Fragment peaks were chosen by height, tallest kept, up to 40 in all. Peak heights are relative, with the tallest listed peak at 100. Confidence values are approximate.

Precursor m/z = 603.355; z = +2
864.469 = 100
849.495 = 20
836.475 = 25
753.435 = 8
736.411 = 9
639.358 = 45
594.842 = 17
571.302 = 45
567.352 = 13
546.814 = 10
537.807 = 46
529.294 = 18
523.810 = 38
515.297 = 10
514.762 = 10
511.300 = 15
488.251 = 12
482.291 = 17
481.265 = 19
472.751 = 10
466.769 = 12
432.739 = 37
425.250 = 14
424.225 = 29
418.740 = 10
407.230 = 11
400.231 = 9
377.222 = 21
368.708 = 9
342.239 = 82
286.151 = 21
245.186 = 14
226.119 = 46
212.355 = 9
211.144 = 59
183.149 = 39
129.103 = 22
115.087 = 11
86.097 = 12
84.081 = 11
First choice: REPKQPQPLL
Reliability: very strong
Modified residues: none; Formula: C54H92N16O15; Monoisotopic mass: 1204.6928 Da; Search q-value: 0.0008; Protein match: Tensin-3 (TNS3, Q68CZ2); Organism: Homo sapiens; Precursor neutral mass: 1204.695 Da
Marked peaks:
864.469 = 100 = b7
849.495 = 20 = ?
836.475 = 25 = a7
753.435 = 8 = ?
736.411 = 9 = b6
639.358 = 45 = b5
594.842 = 17 = precursor-NH3²⁺
571.302 = 45 = ?
567.352 = 13 = y5
546.814 = 10 = ?
537.807 = 46 = b9²⁺
529.294 = 18 = b9-NH3²⁺
523.810 = 38 = ?
515.297 = 10 = ?
514.762 = 10 = ?
511.300 = 15 = b4
488.251 = 12 = ?
482.291 = 17 = ?
481.265 = 19 = b8²⁺
472.751 = 10 = b8-NH3²⁺
466.769 = 12 = ?
432.739 = 37 = b7²⁺
425.250 = 14 = ?
424.225 = 29 = b7-NH3²⁺
418.740 = 10 = ?
407.230 = 11 = ?
400.231 = 9 = ?
377.222 = 21 = ?
368.708 = 9 = b6²⁺
342.239 = 82 = y3
286.151 = 21 = b2
245.186 = 14 = y2
226.119 = 46 = internal QP
212.355 = 9 = ?
211.144 = 59 = internal PL
183.149 = 39 = internal PL-CO
129.103 = 22 = ?
115.087 = 11 = ?
86.097 = 12 = immonium L/I
84.081 = 11 = immonium K-NH3

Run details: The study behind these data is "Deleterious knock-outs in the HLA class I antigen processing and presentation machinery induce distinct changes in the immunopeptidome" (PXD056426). The sample derives from Homo sapiens. A protease was not used on the sample before the peptides were measured. Fragmentation by HCD; spectra measured on Q Exactive HF.